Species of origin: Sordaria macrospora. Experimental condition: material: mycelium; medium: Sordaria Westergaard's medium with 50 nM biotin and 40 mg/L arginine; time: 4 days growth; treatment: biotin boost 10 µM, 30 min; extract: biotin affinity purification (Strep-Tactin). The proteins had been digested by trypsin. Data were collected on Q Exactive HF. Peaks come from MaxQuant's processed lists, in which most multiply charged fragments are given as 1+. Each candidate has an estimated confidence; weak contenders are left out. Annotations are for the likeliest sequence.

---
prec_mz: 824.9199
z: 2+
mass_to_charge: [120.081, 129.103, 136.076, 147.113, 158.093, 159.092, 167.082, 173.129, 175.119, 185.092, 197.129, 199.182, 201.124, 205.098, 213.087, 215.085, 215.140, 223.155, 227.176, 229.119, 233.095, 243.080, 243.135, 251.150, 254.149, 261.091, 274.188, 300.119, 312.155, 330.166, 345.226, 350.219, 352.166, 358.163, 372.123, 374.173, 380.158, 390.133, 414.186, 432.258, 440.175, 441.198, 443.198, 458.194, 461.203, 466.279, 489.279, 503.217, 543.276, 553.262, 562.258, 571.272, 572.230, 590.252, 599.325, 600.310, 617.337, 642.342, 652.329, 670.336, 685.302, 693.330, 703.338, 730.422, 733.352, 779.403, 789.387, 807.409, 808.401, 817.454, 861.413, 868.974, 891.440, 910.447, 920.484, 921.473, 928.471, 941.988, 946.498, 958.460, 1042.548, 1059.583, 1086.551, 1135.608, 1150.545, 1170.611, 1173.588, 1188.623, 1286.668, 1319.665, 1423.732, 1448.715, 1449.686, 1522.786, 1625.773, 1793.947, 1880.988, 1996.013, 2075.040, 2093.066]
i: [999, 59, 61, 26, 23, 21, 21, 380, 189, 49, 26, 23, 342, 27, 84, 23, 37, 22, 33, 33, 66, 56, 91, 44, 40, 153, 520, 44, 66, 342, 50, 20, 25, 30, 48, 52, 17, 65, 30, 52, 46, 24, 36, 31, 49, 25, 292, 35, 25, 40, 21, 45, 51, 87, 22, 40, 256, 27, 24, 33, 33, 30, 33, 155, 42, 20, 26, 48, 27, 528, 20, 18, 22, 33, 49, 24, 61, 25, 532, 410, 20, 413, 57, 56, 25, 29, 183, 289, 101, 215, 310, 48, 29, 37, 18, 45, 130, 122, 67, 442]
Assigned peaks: y1 +R at 175.119, y2 +V at 274.188, y3 +A at 345.226, y4 +S at 432.258, y5 +G at 489.279, y6 +Q at 617.337, y7 +L at 730.422, y8 +S at 817.454, y9 +E at 946.498, y10 +L at 1059.583, y11 +E at 1188.623, y12 +M at 1319.665, y13 +E at 1448.715, b2 +SL at 201.124, b3 +E at 330.166, b4 +M at 461.203, b5 +E at 590.252, b6 +L at 703.338, y1-NH3 at 158.093, y6-H2O at 599.325, y6-NH3 at 600.310, y10-NH3 at 1042.548, y11-H2O at 1170.611, b3-H2O at 312.155, b4-H2O at 443.198, a2 at 173.129, a5 at 562.258, int. LE-CO at 215.140, int. EM-CO at 233.095, int. EM-H2O at 243.080, int. LE at 243.135, int. EM at 261.091, int. EME-H2O at 372.123, int. LEM at 374.173, int. EME at 390.133, int. LEME at 503.217
Sequences that fit:
1) SLEMELESLQGSAVR (very strong, 99%)
Molecular formula: C68H117N19O26S | Calculated mass: 1647.8138 Da | Precursor mass error: +6.9 ppm | Explained intensity: 55% | Backbone bonds with an ion: 13 of 14 | From protein: Septin-type G domain-containing protein (SMACR_02641, A0A8S9A615) | Location: 366-380 | Taxon: Sordaria macrospora